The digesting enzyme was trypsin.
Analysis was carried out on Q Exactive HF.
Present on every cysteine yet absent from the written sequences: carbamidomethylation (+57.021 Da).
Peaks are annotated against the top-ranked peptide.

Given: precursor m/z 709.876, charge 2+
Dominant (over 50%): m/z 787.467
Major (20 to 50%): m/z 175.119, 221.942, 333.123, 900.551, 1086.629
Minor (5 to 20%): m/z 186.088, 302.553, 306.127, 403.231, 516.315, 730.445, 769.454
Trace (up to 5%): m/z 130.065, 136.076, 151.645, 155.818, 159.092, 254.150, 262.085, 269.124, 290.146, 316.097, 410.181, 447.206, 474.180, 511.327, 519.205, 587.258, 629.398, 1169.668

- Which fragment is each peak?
  y1: 175.119
y2: 290.146
y3: 403.231
y4: 516.315
y5: 629.398
y6: 730.445
y7: 787.467
y8: 900.551
y9: 1086.629
b2: 186.088
b3: 333.123
b4: 519.205
y7-H2O: 769.454
y10-CH4SO: 1169.668
b3-CH4SO: 269.124
b3-NH3: 316.097
internal NM[Oxidation]: 262.085
internal M[Oxidation]WL: 447.206
Imm-W: 159.092

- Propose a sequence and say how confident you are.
  ANM[Oxidation]WLGTLLLDR
Confidence in the match: 0.99

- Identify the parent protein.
  COBW domain-containing protein 1 (KK1_008156, A0A151U838), residues 374 to 385.

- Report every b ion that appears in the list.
  b2, b3 and b4.

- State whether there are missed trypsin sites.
  Count: 0.

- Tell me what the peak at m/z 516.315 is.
  The peak at m/z 516.315 is the ion y4, which here means the last 4 residues (LLDR), charge 1+.